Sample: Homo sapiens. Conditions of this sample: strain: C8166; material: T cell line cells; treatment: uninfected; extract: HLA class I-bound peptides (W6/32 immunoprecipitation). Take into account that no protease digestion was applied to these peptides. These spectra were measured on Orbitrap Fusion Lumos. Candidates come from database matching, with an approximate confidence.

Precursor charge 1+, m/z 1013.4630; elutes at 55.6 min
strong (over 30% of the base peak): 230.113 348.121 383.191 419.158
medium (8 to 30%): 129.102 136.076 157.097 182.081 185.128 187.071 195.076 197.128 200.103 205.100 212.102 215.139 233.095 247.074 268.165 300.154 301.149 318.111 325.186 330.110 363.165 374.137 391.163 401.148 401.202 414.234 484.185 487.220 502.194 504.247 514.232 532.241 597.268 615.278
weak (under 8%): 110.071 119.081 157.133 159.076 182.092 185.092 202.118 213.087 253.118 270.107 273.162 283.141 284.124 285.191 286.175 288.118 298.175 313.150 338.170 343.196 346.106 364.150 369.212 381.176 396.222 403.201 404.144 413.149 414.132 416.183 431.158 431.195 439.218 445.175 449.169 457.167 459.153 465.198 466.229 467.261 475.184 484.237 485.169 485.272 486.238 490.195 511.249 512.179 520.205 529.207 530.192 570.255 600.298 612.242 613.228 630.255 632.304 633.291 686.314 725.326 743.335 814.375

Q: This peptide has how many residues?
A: 9 residues long.

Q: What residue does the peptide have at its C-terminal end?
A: That is tyrosine (Y).

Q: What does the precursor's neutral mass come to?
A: Taking the proton mass 1.00728 off the m/z and then multiplying by 1 gives 1012.456 Da.

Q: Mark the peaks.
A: 182.081 (y1), 253.118 (y2), 381.176 (y3), 233.095 (b2), 348.121 (b3), 419.158 (b4), 532.241 (b5), 633.291 (b6), 363.165 (y3-H2O), 465.198 (y4-NH3), 401.148 (b4-H2O), 514.232 (b5-H2O), 615.278 (b6-H2O), 743.335 (b7-H2O), 814.375 (b8-H2O), 205.100 (a2), 391.163 (a4), 504.247 (a5), 268.165 (int(ALT-H2O)), 283.141 (int(TQA-H2O)), 286.175 (int(ALT)), 300.154 (int(DAL)), 301.149 (int(TQA)), 318.111 (int(MDA)), 325.186 (int(LTQ-H2O)), 343.196 (int(LTQ)), 401.202 (int(DALT)), 414.234 (int(ALTQ)), 431.195 (int(MDAL)), 136.076 (imm. Y)

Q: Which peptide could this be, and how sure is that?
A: TMDALTQAY (confidence 99%)

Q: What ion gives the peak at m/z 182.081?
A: m/z 182.081 is assigned as y1, that is, the last residue (Y), charge 1+.

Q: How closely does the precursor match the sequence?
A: Compared with the calculated m/z (1013.4608), the error amounts to +2.1 ppm.

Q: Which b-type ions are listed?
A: b2, b3, b4, b5 and b6.